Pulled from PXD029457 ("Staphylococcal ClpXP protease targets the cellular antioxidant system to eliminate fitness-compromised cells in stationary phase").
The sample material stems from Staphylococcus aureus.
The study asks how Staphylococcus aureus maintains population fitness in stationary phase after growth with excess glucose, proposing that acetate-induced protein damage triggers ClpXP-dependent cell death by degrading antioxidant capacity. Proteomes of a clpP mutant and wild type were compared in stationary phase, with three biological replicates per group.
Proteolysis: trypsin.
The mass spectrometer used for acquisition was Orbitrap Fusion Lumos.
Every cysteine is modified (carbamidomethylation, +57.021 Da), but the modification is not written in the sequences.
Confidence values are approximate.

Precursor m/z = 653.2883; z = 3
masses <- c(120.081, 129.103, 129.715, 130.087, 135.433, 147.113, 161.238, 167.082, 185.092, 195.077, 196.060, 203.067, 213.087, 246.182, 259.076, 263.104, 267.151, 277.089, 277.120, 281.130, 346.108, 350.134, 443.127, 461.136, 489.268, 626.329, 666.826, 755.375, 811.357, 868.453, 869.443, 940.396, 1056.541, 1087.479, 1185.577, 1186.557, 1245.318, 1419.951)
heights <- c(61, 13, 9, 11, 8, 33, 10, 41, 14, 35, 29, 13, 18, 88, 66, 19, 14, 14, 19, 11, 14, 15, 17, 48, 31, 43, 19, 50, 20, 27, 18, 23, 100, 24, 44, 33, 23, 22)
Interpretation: EM(ox)SDFFESTIEHGADVK [99%]
Theoretical neutral mass: 1956.8411 Da; Share of listed intensity explained: 68%; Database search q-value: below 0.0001; Organism: Staphylococcus aureus; Measured neutral mass: 1956.843 Da; Residues the ladder does not order: E1-M2, S3-F5, S8-T9, G13-D15
Labelled peaks:
1056.541  y10
246.182  y2
259.076  b2-H2O
120.081  immonium F
755.375  y7
461.136  b4-H2O
1185.577  y11
626.329  y6
147.113  y1
489.268  y5
868.453  y8
263.104  int. DF
277.120  int. FE
666.826  y12²⁺
213.087  b2-CH4SO
350.134  int. SDF
277.089  b2
346.108  b3-H2O
129.103  y1-H2O
203.067  int. SD
130.087  y1-NH3